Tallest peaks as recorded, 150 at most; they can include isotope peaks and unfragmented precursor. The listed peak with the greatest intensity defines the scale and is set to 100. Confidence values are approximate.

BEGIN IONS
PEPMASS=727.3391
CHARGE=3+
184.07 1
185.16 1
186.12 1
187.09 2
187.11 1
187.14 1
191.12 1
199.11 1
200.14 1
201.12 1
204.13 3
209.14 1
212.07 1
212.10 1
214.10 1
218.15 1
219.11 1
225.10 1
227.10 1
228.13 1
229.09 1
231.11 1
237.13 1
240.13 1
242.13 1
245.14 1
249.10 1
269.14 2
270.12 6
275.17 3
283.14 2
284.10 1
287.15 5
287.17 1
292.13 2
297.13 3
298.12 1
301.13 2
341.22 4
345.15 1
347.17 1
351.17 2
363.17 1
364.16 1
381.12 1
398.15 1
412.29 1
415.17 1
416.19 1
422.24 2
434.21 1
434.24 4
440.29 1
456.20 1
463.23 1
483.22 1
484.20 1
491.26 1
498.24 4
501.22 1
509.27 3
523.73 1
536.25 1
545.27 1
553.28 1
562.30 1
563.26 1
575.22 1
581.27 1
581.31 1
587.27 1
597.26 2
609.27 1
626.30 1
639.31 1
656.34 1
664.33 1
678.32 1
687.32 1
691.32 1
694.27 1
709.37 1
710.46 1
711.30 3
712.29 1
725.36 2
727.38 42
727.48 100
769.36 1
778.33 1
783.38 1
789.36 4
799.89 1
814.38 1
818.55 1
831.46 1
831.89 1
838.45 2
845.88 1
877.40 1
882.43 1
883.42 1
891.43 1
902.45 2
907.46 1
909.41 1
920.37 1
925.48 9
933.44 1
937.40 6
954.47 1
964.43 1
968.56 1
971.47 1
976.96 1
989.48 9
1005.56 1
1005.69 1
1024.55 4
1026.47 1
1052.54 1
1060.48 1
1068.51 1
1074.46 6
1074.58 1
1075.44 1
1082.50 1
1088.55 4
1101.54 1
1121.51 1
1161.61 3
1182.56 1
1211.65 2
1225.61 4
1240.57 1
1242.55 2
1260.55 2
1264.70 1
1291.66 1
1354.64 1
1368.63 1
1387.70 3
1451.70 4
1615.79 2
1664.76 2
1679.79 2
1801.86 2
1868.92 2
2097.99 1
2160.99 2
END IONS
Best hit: QWWNNPEHVSLYQFM(ox)GK
Estimated probability: 99%
PTMs: oxidation on M15
Calculated monoisotopic mass: 2178.9945 Da
Precursor mass error: +0.4 ppm
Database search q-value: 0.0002
Protein: Methionine--tRNA ligase, cytoplasmic (MES1, P00958)
Taxon: Saccharomyces cerevisiae
Observed mass: 2178.995 Da
Order not fixed by the main ion series: P6-E7, G16-K17
Fragment assignments:
- y2-H2O, 186.12
- y2-NH3, 187.11
- PE-CO internal, 199.11
- SL internal, 201.12
- y2, 204.13
- HV-CO internal, 209.14
- NP internal, 212.10
- PE internal, 227.10
- NN internal, 229.09
- HV internal, 237.13
- a2, 287.15
- y3-CH4SO, 287.17
- YQ internal, 292.13
- b2-H2O, 297.13
- b2-NH3, 298.12
- WN internal, 301.13
- y3, 351.17
- PEH internal, 364.16
- WNN internal, 415.17
- y4-CH4SO, 434.24
- PEHV internal, 463.23
- b3-H2O, 483.22
- b3-NH3, 484.20
- y4, 498.24
- b3, 501.22
- y5-CH4SO, 562.30
- b9-H2O^2+, 587.27
- b4-H2O, 597.26
- y5-NH3, 609.27
- y5, 626.30
- b11-H2O^2+, 687.32
- b5-H2O, 711.30
- b5-NH3, 712.29
- y6-CH4SO, 725.36
- y13^2+, 783.38
- y6, 789.36
- y14-NH3^2+, 831.89
- y7-CH4SO, 838.45
- y7, 902.45
- y8-CH4SO, 925.48
- y15^2+, 933.44
- b7-H2O, 937.40
- y8-H2O, 971.47
- y8, 989.48
- y9-CH4SO, 1024.55
- y16^2+, 1026.47
- b8-H2O, 1074.46
- b8-NH3, 1075.44
- y9, 1088.55
- y10-CH4SO, 1161.61
- y10, 1225.61
- b10-H2O, 1260.55
- y12-CH4SO, 1387.70
- y12, 1451.70
- y14-CH4SO, 1615.79
- b13-H2O, 1664.76
- y14, 1679.79
- y15-CH4SO, 1801.86

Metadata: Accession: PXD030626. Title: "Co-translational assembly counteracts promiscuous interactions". Sample from Saccharomyces cerevisiae. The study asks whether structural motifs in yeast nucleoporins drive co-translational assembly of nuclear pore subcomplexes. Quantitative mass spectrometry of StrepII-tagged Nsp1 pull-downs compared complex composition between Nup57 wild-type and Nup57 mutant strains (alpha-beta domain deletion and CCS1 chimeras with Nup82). Recorded for this sample: material: affinity pull-down eluate. The sample was digested using trypsin. Which instrument? Orbitrap Fusion Lumos. Peaks come from MaxQuant's processed lists, in which most multiply charged fragments are given as 1+.